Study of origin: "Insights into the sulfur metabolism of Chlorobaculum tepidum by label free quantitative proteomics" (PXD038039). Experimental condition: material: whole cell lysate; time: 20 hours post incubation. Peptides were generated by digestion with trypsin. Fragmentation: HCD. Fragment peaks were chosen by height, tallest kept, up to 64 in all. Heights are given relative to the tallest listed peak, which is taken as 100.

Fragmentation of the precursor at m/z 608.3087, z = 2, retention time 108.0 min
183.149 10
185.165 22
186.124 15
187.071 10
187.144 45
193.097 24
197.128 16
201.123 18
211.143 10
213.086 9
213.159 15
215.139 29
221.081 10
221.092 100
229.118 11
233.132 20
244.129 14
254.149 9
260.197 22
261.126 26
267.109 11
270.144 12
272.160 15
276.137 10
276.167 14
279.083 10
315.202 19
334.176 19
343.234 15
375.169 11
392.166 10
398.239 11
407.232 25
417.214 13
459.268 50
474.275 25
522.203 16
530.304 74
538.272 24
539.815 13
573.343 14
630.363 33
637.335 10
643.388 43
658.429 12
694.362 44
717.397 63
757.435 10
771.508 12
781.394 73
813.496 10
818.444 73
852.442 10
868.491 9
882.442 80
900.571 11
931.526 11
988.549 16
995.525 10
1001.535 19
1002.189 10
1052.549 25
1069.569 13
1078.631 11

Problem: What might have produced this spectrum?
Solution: YGLTSGVMM(+15.99)IK [very likely, 90%]; or YGLTSGVM(+15.99)MIK [long shot, 5%]
Same sequence; the site is what is uncertain.

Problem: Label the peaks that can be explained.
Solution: 260.20 is y2+ | 407.23 is y3+ | 538.27 is y4+ | 637.34 is y5+ | 694.36 is y6+ | 781.39 is y7+ | 882.44 is y8+ | 995.53 is y9+ | 1052.55 is y10+ | 221.09 is b2+ | 334.18 is b3+ | 343.23 is y3-CH4SO+ | 474.28 is y4-CH4SO+ | 573.34 is y5-CH4SO+ | 630.36 is y6-CH4SO+ | 717.40 is y7-CH4SO+ | 818.44 is y8-CH4SO+ | 931.53 is y9-CH4SO+ | 988.55 is y10-CH4SO+ | 417.21 is b4-H2O+ | 193.10 is a2+ | 244.13 is SGV internal | 254.15 is GLT-H2O internal | 272.16 is GLT internal | 375.17 is SGVM internal | 392.17 is MM(+15.99)I internal
Looks chimeric with: VLM(+15.99)KPATPGTGLIAGGAVR/3 at m/z 609.02, with 213.16 is b2+ | 459.27 is y5+ | 530.30 is y6+ | 643.39 is y7+ | 813.50 is y9+ | 1069.57 is b11+